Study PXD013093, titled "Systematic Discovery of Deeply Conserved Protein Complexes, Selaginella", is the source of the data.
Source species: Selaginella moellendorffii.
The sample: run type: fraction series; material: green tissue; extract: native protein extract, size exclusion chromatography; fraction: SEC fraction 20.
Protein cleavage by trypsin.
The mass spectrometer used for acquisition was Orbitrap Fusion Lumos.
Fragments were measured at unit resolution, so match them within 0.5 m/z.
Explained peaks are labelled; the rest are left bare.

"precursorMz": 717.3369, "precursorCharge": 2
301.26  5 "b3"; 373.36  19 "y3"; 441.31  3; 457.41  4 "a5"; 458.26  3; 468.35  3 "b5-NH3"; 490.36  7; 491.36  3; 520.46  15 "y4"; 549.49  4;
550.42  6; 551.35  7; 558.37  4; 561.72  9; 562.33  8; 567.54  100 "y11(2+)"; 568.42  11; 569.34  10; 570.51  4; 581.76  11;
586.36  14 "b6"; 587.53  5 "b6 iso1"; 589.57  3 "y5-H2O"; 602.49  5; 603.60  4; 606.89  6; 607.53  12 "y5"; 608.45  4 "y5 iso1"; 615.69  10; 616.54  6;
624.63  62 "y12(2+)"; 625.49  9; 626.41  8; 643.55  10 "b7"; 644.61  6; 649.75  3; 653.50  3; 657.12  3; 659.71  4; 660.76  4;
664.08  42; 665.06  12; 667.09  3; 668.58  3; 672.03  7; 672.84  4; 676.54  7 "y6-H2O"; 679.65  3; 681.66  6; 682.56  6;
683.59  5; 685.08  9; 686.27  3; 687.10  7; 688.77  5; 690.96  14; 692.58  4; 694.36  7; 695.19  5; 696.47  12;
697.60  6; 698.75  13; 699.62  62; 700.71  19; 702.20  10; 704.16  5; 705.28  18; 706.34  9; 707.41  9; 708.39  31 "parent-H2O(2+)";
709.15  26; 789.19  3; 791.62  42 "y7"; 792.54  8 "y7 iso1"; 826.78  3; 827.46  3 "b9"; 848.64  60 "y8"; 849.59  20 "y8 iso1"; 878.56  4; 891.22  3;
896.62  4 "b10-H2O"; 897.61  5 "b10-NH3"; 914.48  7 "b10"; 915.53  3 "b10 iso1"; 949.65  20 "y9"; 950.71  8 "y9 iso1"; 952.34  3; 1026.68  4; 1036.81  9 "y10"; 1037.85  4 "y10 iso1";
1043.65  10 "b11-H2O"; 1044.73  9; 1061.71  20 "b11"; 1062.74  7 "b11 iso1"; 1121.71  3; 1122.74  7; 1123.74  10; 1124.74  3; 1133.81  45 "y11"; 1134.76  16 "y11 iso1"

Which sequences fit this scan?
GENPSTGPSSFPTR
Reliability: almost certain
Alternative assignments: none close

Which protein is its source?
UBX domain-containing protein (SELMODRAFT_268911, D8SN42), residues 68 to 81.

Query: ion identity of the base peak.
The m/z 567.54 peak is y11(2+), meaning the last 11 residues (PSTGPSSFPTR), charge 2+.

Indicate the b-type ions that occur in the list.
b3, b6, b7, b9, b10 and b11.